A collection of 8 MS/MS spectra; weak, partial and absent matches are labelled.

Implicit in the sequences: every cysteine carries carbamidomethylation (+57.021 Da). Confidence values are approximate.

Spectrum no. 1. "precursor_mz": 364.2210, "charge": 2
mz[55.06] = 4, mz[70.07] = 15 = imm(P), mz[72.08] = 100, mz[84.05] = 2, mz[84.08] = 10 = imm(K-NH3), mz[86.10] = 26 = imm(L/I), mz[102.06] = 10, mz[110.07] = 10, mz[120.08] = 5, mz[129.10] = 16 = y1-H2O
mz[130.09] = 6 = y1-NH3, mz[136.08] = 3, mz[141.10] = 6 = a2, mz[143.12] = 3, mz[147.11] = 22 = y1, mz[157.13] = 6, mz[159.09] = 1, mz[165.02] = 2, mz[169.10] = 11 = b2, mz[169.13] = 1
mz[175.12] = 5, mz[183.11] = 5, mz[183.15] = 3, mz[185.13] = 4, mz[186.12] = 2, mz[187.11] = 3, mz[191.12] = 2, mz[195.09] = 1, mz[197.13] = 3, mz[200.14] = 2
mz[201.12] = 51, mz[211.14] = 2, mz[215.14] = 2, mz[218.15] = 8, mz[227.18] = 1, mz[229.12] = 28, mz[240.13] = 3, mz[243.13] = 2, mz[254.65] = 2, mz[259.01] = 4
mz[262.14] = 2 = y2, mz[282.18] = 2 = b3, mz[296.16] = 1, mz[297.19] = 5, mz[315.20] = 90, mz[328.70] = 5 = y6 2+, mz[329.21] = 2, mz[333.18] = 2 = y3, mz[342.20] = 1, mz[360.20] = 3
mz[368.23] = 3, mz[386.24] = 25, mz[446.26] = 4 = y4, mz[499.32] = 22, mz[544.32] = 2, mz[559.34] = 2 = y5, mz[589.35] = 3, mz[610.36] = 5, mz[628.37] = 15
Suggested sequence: APLLADK 65%; or APLIEGK 30%
More than one peptide fits the precursor and some of the fragments.

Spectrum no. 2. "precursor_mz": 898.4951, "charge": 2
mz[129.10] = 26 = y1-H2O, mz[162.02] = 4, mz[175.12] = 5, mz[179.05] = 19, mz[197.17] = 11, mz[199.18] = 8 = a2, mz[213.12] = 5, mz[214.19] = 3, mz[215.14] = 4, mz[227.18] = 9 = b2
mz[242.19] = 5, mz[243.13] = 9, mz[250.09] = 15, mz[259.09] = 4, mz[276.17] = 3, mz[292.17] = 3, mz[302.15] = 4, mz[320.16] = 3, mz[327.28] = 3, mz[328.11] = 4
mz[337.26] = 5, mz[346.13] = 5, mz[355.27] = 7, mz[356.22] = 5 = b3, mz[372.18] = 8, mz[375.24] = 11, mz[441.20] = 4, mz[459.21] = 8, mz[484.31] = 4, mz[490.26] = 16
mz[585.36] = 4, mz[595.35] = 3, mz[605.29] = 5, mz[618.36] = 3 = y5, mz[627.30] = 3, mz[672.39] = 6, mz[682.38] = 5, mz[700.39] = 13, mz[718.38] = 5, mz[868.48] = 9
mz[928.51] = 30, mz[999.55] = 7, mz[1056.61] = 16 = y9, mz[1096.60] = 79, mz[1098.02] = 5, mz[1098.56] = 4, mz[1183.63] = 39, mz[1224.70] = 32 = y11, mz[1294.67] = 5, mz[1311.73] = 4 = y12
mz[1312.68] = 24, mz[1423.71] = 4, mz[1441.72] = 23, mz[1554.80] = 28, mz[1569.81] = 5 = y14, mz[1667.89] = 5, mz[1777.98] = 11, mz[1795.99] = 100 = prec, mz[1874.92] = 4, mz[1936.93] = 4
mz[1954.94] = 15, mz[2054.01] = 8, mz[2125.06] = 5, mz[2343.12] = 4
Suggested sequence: ILEESPAPLLDDVTRK 90%
PTMs: none
Elemental formula: C79H134N20O27
Monoisotopic mass: 1794.9727 Da
Precursor mass error: +1.6 ppm
Bond coverage: 6 of 15

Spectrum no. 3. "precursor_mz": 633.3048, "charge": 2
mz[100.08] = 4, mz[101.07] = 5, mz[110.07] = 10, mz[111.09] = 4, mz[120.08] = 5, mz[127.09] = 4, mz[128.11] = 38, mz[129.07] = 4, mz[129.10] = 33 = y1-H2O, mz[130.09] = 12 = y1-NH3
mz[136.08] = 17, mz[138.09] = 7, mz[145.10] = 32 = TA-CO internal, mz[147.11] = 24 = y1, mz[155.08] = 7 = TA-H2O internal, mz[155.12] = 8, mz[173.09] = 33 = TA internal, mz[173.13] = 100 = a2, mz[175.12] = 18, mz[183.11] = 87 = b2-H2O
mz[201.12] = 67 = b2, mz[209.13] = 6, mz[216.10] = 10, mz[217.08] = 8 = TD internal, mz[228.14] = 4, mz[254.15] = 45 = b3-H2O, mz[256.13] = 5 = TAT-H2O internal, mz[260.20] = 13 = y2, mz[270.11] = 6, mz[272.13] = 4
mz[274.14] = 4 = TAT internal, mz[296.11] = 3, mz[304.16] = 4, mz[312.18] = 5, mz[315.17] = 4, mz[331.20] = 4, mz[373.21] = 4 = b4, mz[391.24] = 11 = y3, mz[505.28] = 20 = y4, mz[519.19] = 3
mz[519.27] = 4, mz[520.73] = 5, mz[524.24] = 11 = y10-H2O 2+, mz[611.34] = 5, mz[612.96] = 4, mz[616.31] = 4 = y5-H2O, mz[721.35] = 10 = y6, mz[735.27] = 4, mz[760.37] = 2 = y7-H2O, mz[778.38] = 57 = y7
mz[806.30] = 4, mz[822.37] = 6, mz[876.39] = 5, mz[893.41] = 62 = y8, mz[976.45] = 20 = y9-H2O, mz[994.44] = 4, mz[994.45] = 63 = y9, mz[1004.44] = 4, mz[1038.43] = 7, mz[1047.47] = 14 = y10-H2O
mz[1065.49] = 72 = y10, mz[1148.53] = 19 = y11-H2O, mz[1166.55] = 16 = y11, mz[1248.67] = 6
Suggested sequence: VTATDGSENMLK 99%
PTMs: none
Elemental formula: C51H88N14O21S
Monoisotopic mass: 1264.5969 Da
Precursor mass error: -1.5 ppm
Bond coverage: 10 of 11

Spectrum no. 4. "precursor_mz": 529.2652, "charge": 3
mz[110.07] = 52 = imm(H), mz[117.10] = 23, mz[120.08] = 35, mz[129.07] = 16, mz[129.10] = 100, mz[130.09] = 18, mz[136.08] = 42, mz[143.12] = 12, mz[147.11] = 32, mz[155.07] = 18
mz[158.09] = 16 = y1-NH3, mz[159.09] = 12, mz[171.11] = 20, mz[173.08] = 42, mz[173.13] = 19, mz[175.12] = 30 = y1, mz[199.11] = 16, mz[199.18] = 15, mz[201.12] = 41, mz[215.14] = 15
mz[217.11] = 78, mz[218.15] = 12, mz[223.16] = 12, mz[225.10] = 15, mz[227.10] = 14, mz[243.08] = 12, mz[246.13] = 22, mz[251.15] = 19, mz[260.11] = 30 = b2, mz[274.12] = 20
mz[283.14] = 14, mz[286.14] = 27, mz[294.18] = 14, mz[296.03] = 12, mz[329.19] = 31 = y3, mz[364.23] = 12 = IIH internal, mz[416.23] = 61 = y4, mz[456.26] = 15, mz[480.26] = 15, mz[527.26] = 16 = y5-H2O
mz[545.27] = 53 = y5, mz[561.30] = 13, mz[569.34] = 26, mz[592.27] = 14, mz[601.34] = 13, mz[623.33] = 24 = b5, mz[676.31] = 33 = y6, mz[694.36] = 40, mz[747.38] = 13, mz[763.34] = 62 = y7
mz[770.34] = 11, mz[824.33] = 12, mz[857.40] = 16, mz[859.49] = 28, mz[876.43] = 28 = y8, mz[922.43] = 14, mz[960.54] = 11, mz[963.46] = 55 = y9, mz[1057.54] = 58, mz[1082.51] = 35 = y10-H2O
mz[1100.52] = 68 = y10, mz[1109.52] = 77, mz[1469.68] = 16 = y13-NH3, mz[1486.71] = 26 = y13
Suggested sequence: VCIIHSLSMESPGR 99%
PTMs: only the fixed ones
Elemental formula: C66H112N20O21S2
Monoisotopic mass: 1584.7752 Da
Precursor mass error: -0.9 ppm
Bond coverage: 11 of 13

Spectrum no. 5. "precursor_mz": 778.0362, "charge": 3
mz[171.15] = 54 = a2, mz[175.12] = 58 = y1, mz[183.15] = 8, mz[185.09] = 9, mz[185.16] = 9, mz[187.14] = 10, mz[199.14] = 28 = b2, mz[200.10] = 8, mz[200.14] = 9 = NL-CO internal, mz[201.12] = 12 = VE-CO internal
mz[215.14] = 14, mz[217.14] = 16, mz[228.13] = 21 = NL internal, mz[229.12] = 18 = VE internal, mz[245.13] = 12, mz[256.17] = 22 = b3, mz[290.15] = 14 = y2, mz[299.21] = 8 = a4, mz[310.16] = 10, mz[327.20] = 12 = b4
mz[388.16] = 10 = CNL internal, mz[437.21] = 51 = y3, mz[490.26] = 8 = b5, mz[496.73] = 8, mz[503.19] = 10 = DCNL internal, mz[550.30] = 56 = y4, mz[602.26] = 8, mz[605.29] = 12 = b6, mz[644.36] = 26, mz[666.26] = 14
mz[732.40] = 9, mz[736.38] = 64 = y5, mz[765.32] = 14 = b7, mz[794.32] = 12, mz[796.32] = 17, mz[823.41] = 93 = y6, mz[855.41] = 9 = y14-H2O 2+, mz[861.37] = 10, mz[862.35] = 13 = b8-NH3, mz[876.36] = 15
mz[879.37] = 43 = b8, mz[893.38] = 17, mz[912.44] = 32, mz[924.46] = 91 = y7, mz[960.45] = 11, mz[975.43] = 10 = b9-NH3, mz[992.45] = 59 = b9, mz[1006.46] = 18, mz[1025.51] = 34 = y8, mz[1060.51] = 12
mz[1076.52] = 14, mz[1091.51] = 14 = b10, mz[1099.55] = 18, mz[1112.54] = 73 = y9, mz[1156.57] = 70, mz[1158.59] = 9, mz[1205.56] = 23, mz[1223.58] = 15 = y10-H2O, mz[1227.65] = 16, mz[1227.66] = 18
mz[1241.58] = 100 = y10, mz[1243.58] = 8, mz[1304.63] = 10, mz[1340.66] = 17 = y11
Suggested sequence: VVGAYDCNLVESTTSWLFDR 99%
PTMs: only the fixed ones
Elemental formula: C103H154N26O34S
Monoisotopic mass: 2331.0841 Da
Precursor mass error: +1.1 ppm
Bond coverage: 18 of 19

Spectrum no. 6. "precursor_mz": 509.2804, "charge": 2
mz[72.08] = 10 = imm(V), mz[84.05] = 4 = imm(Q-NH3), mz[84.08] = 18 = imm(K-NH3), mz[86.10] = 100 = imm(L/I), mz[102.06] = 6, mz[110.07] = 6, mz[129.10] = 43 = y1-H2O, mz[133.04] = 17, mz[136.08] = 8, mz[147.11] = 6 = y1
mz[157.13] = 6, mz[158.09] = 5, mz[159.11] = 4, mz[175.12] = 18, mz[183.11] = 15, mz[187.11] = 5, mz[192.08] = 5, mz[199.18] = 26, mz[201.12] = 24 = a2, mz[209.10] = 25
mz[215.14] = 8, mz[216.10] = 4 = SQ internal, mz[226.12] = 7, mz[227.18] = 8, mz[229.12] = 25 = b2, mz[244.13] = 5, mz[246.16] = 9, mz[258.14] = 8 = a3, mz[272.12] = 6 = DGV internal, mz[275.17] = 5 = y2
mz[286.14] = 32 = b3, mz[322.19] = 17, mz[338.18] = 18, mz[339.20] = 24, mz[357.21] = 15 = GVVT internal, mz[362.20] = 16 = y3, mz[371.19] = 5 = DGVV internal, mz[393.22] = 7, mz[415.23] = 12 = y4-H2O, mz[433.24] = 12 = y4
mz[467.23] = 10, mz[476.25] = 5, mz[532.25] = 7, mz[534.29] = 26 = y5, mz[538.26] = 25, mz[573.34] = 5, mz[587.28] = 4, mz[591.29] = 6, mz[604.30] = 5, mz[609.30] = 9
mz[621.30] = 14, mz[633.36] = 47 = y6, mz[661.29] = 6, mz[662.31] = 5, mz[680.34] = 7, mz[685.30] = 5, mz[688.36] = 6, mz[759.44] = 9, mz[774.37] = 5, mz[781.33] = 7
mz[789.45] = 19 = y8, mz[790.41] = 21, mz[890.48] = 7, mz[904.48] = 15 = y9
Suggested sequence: LDGVVTASQK 99%
PTMs: none
Elemental formula: C43H76N12O16
Monoisotopic mass: 1016.5502 Da
Precursor mass error: -3.9 ppm
Bond coverage: 9 of 9

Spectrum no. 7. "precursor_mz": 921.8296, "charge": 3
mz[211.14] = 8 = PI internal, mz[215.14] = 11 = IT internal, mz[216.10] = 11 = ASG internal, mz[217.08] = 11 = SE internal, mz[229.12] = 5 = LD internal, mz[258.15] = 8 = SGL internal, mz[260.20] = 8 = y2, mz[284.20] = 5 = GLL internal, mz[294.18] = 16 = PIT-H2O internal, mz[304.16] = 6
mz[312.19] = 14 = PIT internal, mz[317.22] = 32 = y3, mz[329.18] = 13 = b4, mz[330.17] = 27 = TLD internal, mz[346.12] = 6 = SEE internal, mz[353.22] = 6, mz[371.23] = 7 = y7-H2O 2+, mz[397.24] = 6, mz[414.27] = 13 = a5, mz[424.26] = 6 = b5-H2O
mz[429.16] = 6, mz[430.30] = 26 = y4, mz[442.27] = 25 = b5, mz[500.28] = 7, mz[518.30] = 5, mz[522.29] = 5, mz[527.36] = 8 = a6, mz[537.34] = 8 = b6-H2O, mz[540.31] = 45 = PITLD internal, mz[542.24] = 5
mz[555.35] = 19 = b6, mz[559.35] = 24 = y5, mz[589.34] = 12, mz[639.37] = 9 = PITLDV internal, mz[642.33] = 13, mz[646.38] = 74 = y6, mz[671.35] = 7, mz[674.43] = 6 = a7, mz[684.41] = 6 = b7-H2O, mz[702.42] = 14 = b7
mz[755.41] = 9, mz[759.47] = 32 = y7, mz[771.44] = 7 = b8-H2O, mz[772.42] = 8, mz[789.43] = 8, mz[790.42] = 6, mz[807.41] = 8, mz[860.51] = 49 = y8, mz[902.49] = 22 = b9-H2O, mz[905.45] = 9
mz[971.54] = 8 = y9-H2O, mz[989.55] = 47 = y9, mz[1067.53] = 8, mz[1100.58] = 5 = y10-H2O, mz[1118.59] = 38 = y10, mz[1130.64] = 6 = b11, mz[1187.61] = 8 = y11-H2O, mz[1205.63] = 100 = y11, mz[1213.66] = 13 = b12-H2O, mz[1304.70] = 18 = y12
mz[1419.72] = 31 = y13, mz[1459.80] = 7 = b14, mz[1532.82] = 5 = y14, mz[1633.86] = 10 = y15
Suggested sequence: LASGLLFSMPITLDVSEETISELGLK 99%
PTMs: none
Elemental formula: C124H207N27O41S
Monoisotopic mass: 2762.4664 Da
Precursor mass error: +0.2 ppm
Bond coverage: 18 of 25

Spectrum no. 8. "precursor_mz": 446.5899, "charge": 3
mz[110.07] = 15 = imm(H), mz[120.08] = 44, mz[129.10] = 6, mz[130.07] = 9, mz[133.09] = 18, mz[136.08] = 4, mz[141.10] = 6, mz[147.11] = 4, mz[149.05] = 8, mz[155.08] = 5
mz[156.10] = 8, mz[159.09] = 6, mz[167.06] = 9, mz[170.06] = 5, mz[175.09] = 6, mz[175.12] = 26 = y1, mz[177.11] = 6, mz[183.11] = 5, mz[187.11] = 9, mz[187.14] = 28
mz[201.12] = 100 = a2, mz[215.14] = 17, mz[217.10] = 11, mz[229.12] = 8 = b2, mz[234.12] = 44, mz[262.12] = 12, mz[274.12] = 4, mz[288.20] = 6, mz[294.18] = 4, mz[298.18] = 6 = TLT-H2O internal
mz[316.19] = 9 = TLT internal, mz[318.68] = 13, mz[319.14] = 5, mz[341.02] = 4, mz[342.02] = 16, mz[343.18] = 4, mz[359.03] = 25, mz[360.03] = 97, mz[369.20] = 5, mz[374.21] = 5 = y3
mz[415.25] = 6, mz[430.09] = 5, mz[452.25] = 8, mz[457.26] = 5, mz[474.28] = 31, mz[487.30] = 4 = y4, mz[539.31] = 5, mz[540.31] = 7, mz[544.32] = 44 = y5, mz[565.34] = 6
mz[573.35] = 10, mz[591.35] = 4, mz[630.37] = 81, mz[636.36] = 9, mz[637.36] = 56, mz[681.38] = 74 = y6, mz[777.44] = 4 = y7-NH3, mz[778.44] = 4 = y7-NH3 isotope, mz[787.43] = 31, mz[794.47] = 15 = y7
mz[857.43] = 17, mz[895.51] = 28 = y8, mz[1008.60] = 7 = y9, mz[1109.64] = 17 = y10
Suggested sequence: DITLTLHGLAQR 99%
PTMs: none
Elemental formula: C58H100N18O18
Monoisotopic mass: 1336.7463 Da
Precursor mass error: +1.2 ppm
Bond coverage: 9 of 11

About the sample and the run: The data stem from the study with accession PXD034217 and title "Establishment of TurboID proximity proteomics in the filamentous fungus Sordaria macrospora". This one is from Sordaria macrospora. Mycelium ground in liquid nitrogen, lysed, SDS-denatured; biotinylated proteins enriched on Strep-Tactin Sepharose, short SDS-PAGE, in-gel trypsin digest, C18 StageTips; nanoLC C18 50 cm, Q Exactive HF, HCD, label-free quantification (MaxQuant). The protease here was trypsin. MS used: Q Exactive HF. Note that fragments of known charge are reported as if singly charged.